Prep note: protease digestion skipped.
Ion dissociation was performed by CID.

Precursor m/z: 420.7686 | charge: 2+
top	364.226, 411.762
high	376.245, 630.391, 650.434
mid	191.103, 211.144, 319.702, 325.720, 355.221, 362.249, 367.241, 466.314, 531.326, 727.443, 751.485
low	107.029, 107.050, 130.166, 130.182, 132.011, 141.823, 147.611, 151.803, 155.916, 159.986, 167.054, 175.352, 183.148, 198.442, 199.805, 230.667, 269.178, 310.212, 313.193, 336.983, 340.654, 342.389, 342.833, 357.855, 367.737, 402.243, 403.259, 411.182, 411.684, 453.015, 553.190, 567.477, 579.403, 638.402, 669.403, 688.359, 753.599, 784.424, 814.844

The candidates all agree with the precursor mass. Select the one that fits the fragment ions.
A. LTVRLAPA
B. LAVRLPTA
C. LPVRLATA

Option C. b and y ion matches: 4 for A, 7 for B and 13 for C.

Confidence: very high, 99%
Fragment ions:
| m/z | ion |
|---|---|
| 191.103 | y2 |
| 531.326 | y5 |
| 630.391 | y6 |
| 727.443 | y7 |
| 364.226 | y7^2 |
| 211.144 | b2 |
| 310.212 | b3 |
| 466.314 | b4 |
| 579.403 | b5 |
| 650.434 | b6 |
| 325.720 | b6^2 |
| 751.485 | b7 |
| 376.245 | b7^2 |
| 355.221 | y7-H2O^2 |
| 367.241 | b7-H2O^2 |
| 367.737 | b7-NH3^2 |
| 183.148 | a2 |
| 411.762 | p-H2O^2 |
| 638.402 | int. PVRLAT |